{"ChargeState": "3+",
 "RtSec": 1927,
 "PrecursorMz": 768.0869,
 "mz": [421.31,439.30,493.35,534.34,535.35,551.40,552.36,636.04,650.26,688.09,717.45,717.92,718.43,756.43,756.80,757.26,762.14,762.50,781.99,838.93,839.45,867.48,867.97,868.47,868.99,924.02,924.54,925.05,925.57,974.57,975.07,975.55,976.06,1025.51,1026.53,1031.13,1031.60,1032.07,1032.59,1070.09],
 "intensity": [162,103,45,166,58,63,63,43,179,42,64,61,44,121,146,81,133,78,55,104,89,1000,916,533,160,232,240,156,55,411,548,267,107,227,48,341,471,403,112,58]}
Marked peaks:
  636.04 y(12)²⁺
  762.14 prec-H2O³⁺
  838.93 y(15)²⁺
  867.48 y(16)²⁺
  924.02 y(17)²⁺
  974.57 y(18)²⁺
  1031.13 y(19)²⁺
  1032.07 b(9)
Hits: {"QLITLGNEYGLDLTRPAQTAK": "90%"}
PTMs: none; Calculated monoisotopic mass: 2301.2329 Da; Mass error: +2.6 ppm; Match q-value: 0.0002; From protein: Formate acetyltransferase (Blon_1715, B7GSW1); Location: 254-274; Protein's organism: Bifidobacterium longum; Order not fixed by the main ion series: Q1-L2, N7-Y9, G10-K21

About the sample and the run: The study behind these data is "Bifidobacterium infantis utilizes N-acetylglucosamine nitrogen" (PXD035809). The study's record names Bifidobacterium longum subsp. infantis and Bifidobacterium longum subsp. infantis ATCC 15697 = JCM 1222 = DSM 20088. Protein digestion was performed with trypsin. The measurements were made on Orbitrap Fusion. Fragments were measured at unit resolution, so match them within 0.5 m/z.